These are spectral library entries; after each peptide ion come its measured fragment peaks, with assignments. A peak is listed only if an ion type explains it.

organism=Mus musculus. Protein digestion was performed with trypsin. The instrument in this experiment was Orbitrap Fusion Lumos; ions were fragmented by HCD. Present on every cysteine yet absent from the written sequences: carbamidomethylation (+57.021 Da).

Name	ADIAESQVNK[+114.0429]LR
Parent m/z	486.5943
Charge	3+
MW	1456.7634
 ProductMz   Relative        ion
--------------------------------
   157.133         10 internal IA-CO
   159.075         17         a2
   173.091         19 internal AE-CO
   175.118         20         y1
   185.127         12 internal IA
   187.071         21         b2
   201.086         22 internal AE
   201.122         16 internal DI-CO
   214.118          4 internal VN
   216.096         19 internal SQ
   229.117          6 internal DI
   270.107          4 internal AES-H2O
   288.116          5 internal AES
   288.201         30         y2
   300.155         17         b3
   314.171          4 internal IAE
   315.165          4 internal SQV
   327.129         12 internal ESQ-H2O
   345.141          4 internal ESQ
   371.190          4         b4
   416.177          6 internal AESQ
   427.748          5   y6-NH3++
   471.263          4   y7-NH3++
   479.774         15       y7++
   530.341         19         y3
   535.289          8   y8-H2O++
   544.293          5       y8++
   570.814          4   y9-H2O++
   579.818         11       y9++
   627.354          8     y4-NH3
   644.384        100         y4
   726.423          5     y5-NH3
   743.451         67         y5
   854.482          4     y6-NH3
   871.504         19         y6
   941.518          8     y7-NH3
   958.543         47         y7
  1087.584         13         y8
  1158.627          8         y9
END
Conf.: 0.99

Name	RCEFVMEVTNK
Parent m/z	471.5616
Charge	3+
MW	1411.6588
 ProductMz   Relative        ion
--------------------------------
   129.102         39     y1-H2O
   130.086         10     y1-NH3
   147.112         15         y1
   173.091         13   y3-NH3++
   201.123         11 internal VT
   244.128          8     y2-NH3
   261.090         16 internal ME
   261.155         17         y2
   317.138          8         b2
   362.202         27         y3
   446.182         54         b3
   461.271         29         y4
   565.258         13         a4
   572.304         12     y5-H2O
   590.312         39         y5
   593.248        100         b4
   664.323         30         a5
   692.318         62         b5
   721.357         48         y6
   823.359         13         b6
   952.388         15         b7
END
Conf.: 0.99

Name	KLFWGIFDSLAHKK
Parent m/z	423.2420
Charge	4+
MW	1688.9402
 ProductMz   Relative        ion
--------------------------------
   147.112         15         y1
   159.092         30 immonium W
   209.102         13 internal AH
   235.107         33 internal FD-CO
   257.196          7     y2-H2O
   263.103         37 internal FD
   266.161         33 internal HK
   275.208         24         y2
   306.160          8 internal FW-CO
   322.188          6 internal LAH
   332.124          8 internal FDS-H2O
   333.208          8   y6-H2O++
   334.153         13 internal FW
   337.198         11 internal AHK
   342.213         32       y6++
   350.134         12 internal FDS
   371.244         10     b3-H2O
   389.253         13         b3
   390.721         10   y7-H2O++
   391.174         19 internal FWG
   399.727         46       y7++
   409.217         13 internal SLAH
   412.267         33         y3
   464.256         18   y8-H2O++
   473.261         94       y8++
   483.302         61         y4
   504.262         11       b8++
   529.801          7       y9++
   558.314         12      y10++
   596.387         24         y5
   604.356         24         a5
   614.342         10     b5-H2O
   615.333         12     b5-NH3
   632.351        100         b5
   683.416         79         y6
   717.439          6         a6
   745.434         16         b6
   780.431         10     y7-H2O
   781.420          6      y13++
   798.439         72         y7
   945.506         23         y8
END
Conf.: 0.99

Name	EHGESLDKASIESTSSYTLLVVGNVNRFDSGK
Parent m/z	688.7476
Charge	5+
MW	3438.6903
 ProductMz   Relative        ion
--------------------------------
   185.164         14 internal LV-CO
   187.144          7 internal TL-CO
   199.180          7 internal LL-CO
   201.123          7 internal SL
   204.134          7         y2
   213.159          8 internal LV
   215.138          8 internal TL
   227.176          7 internal LL
   249.097          8     b2-H2O
   267.108         17         b2
   291.166         24         y3
   328.223          7 internal TLL
   518.752          6       y9++
   547.271         46      y10++
   596.805         76      y11++
   637.830          6  y12-NH3++
   641.625          8     b18+++
   646.338        100      y12++
   648.809          9      b12++
   683.322         10  b13-H2O++
   692.331          7      b13++
   702.883         94      y13++
   733.838          6  b14-H2O++
   759.421         32      y14++
   777.357         11  b15-H2O++
   777.857         11  b15-NH3++
   809.944         38      y15++
   820.877         24  b16-H2O++
   823.403         13         y7
   829.882          8      b16++
   891.475         14      y16++
   902.909         12  b17-NH3++
   911.427          8      b17++
   934.984         11      y17++
   935.491         14 y17++ iso1
   952.925         35  b18-H2O++
   961.941         14      b18++
   962.439         20 b18++ iso1
   978.519         13      y18++
  1009.475         14  b19-H2O++
  1018.491          9      b19++
  1076.517          9    y10-NH3
  1093.539         38        y10
  1192.598         25        y11
END
Conf.: 0.99